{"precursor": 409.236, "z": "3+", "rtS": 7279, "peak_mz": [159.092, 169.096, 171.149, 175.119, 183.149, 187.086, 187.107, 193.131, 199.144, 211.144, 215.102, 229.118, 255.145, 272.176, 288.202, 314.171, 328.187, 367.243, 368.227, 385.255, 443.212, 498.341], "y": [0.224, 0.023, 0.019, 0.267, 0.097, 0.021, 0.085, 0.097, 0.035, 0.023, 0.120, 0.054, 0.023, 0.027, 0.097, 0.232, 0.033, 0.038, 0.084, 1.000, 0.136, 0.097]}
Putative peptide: VDVVEWLPIR
How sure: near certain
Formula: C58H92N14O15
Explained intensity: 97%
From protein: Oligopeptide ABC transporter, periplasmic oligopeptide-binding protein (SPO1210, Q5LU48)
Location: 234-243
Taxon: Ruegeria pomeroyi
Measured neutral mass: 1224.686 Da
Order taken from the database: V1-D2, V4-W6
Ion assignments: 159.092 [immonium W], 171.149 [int. VV-CO], 175.119 [y1+], 183.149 [int. LP-CO], 187.107 [a2+], 193.131 [y3++], 199.144 [int. VV], 211.144 [int. LP], 215.102 [b2+], 229.118 [int. VE], 288.202 [y2+], 314.171 [b3+], 328.187 [int. VVE], 367.243 [y3-H2O+], 368.227 [y3-NH3+], 385.255 [y3+], 443.212 [int. DVVE], 498.341 [y4+]

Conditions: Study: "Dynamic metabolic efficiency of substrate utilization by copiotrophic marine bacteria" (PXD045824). Species in the dataset: Alteromonas macleodii and Ruegeria pomeroyi DSS-3. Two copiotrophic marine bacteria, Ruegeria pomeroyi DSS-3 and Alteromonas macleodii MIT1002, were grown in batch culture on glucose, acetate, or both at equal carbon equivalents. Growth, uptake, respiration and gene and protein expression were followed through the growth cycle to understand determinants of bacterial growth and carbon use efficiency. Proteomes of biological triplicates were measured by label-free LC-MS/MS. Sample conditions: strain: DSS-3; material: cells; medium: acetate. Digested with trypsin. Instrument | Orbitrap Fusion.